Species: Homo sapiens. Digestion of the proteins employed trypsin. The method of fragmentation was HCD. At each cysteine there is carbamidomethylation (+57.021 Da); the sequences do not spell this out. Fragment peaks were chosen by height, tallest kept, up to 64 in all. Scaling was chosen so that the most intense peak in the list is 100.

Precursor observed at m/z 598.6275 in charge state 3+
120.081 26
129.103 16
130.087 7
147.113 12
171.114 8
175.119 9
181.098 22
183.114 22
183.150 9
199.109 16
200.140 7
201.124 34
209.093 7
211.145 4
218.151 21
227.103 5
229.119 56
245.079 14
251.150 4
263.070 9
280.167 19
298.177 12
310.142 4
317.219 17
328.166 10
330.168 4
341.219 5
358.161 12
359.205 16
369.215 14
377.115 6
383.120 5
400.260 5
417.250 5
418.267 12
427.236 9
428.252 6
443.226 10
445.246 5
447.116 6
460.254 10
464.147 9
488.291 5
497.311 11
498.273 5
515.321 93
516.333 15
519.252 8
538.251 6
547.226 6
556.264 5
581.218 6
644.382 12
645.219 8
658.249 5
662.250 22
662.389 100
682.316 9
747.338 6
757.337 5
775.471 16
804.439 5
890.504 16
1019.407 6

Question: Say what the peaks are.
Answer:
120.081 F immonium
129.103 y1-H2O
130.087 y1-NH3
147.113 y1
171.114 internal VA
181.098 internal PT-H2O
199.109 internal PT
200.140 y2-H2O
201.124 a2
209.093 internal EP-H2O
218.151 y2
227.103 internal EP
229.119 b2
245.079 internal DE
263.070 internal M(ox)D
280.167 internal PTV-H2O
298.177 internal PTV
317.219 y3
330.168 a3
358.161 b3
369.215 internal PTVA
377.115 internal NM(ox)D
400.260 y4-H2O
418.267 y4
445.246 internal FPTV
464.147 internal SNM(ox)D
497.311 y5-H2O
515.321 y5
538.251 b5-H2O
556.264 b5
644.382 y6-H2O
662.250 internal PTSNM(ox)D
662.389 y6
757.337 b7
775.471 y7
890.504 y8
1019.407 b9

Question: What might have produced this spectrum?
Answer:
1. IDEPTSNM(ox)DIFPTVAK	firm

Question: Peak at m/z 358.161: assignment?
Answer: Ion b3 is the peak at m/z 358.161: the first 3 residues (IDE), charge 1+.

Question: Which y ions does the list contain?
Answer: y1, y2, y3, y4, y5, y6, y7 and y8.

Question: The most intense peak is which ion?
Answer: The peak at m/z 662.389 comes from y6, that is, the last 6 residues (FPTVAK), charge 1+.